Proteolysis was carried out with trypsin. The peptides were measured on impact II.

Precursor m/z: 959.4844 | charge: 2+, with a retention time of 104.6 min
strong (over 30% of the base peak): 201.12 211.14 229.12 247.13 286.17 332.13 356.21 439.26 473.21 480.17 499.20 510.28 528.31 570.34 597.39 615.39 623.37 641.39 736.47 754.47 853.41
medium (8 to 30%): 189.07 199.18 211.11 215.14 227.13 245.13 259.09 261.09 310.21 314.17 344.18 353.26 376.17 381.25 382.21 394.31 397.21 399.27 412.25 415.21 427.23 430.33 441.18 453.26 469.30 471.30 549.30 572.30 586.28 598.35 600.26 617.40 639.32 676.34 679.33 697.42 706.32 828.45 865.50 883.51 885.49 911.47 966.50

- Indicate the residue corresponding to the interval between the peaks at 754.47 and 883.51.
  That is a gap of 129.04, so it matches glutamate (E) (residue mass 129.04).

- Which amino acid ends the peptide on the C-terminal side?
  Glutamate, written E.

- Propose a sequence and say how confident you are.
    ALTLELLEETVQAMEVE - 99%

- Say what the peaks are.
  641.39 b(6)
510.28 b(5)-H2O
286.17 b(3)
528.31 b(5)
247.13 y(2)
229.12 y(2)-H2O
736.47 b(7)-H2O
754.47 b(7)
332.13 internal AME
623.37 b(6)-H2O
399.27 b(4)
706.32 y(6)
865.50 b(8)-H2O
469.30 internal LELL
344.18 internal TLE
376.17 y(3)
381.25 b(4)-H2O
883.51 b(8)

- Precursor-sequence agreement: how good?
  The error is -5.7 ppm relative to the theoretical m/z of 959.4899.

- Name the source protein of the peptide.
  Proteasome subunit beta type-10 (Psmb10, Q4KM35), residues 257 to 273.